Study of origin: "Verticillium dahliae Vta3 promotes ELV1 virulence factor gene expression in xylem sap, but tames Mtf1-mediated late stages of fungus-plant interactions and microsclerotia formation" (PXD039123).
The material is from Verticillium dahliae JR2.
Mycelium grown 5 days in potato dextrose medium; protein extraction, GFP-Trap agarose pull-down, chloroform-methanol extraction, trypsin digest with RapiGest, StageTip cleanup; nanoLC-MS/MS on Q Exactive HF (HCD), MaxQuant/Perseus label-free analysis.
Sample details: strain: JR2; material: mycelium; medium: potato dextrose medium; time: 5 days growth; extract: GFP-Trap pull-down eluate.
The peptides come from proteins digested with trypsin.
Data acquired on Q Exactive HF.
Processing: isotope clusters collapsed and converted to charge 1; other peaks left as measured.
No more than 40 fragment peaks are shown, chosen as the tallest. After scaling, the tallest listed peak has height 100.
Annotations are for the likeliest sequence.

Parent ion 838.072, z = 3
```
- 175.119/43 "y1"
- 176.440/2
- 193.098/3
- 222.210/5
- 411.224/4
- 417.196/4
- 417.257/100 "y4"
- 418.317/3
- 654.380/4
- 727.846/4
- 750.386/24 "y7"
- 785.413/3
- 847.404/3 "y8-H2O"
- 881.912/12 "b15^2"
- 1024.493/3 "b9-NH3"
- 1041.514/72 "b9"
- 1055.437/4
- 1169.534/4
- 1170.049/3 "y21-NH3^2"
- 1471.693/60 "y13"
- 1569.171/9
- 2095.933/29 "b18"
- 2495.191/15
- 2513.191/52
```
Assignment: RPVTC(cam)LQADGTYREDFADGGKR [tentative]